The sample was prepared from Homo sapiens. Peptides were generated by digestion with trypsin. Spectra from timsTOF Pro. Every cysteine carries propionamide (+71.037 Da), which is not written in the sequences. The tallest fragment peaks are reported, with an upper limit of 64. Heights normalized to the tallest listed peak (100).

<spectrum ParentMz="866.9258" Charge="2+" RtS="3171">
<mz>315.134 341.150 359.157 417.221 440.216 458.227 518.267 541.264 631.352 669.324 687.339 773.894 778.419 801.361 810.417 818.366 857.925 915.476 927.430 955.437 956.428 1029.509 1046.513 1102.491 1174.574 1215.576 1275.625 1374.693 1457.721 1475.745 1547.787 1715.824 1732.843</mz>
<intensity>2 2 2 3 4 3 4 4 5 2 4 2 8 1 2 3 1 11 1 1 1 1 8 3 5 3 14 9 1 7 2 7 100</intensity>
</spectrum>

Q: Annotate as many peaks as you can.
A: 417.22 (y4), 518.27 (y5 +T), 631.35 (y6 +L), 778.42 (y7 +F), 915.48 (y8 +H), 1046.51 (y9 +M), 1174.57 (y10 +Q), 1275.63 (y11 +T), 1374.69 (y12 +V), 1475.75 (y13 +T), 773.89 (y14²⁺ +A), 359.16 (b4), 458.23 (b5 +V), 687.34 (b7 +TQ), 818.37 (b8 +M), 955.44 (b9 +H), 1102.49 (b10 +F), 1215.58 (b11 +L), 1029.51 (y9-NH3), 1457.72 (y13-H2O), 341.15 (b4-H2O), 440.22 (b5-H2O), 541.26 (b6-H2O), 669.32 (b7-H2O), 927.43 (a9), 857.93 (p-H2O²⁺), 1732.84 (p)

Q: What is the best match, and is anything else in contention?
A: DAATVTQMHFLTGQGR
Estimated confidence: firm, 99%

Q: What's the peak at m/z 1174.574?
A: At m/z 1174.574: y10, corresponding to the last 10 residues (QMHFLTGQGR), charge 1+.

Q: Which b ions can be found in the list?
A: b4, b5, b7, b8, b9, b10 and b11.

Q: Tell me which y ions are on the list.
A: y4, y5, y6, y7, y8, y9, y10, y11, y12, y13 and y14.